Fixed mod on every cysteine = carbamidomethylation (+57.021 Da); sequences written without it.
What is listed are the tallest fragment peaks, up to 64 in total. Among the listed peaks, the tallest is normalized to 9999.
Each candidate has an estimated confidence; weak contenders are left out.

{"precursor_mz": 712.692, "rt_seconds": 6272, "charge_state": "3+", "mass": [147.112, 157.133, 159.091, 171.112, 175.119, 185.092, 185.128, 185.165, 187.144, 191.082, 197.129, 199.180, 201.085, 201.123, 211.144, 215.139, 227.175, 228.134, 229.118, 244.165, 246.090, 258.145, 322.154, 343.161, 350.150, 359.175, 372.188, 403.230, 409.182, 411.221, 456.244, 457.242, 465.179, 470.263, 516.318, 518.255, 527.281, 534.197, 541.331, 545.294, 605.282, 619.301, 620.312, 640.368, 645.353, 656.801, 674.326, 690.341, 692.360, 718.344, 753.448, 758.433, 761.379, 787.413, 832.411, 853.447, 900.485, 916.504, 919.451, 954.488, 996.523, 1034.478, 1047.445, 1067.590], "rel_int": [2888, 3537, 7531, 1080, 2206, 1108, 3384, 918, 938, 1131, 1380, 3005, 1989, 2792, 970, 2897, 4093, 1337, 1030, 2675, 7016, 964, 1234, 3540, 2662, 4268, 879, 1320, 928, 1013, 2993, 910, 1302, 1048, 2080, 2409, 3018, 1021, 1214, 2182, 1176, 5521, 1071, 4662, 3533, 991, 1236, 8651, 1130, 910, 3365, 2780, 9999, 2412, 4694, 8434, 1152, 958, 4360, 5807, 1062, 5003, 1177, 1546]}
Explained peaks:
761.38  y7
690.34  y6
159.09  imm. W
619.30  y5
1034.48  y10
832.41  y8
640.37  b7
919.45  y9
227.18  int LI
343.16  b4
157.13  int IA-CO
185.13  int IA
753.45  b8
199.18  int LI-CO
456.24  b5
147.11  y1
201.12  int DL-CO
350.15  int YW
518.26  y4
228.13  b3
403.23  y3
465.18  int YWD
322.15  int YW-CO
171.11  b2
229.12  int DL
258.15  y2-NH3
916.50  b9
372.19  y7-H2O++
Leading candidate: LGGDLIAIYWDSAAATDQQK
Certainty: firm, 99%
Mods: none | Elemental formula: C95H146N24O32 | Theoretical neutral mass: 2135.0535 Da | Intensity explained: 56% | Source protein: Thioredoxin family protein (GL50803_009045, A8BXY7) | Species: Giardia intestinalis | Order not fixed by the main ion series: L1-G2, I6-A7

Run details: The sample was obtained from Giardia lamblia ATCC 50803. Conditions of this sample: material: trophozoite cells; medium: TYI-S-33; strain: WB-C6; genotype: parental, metronidazole sensitive. The proteins underwent trypsin digestion. For these measurements the instrument was Q Exactive Plus and fragmentation was done by HCD.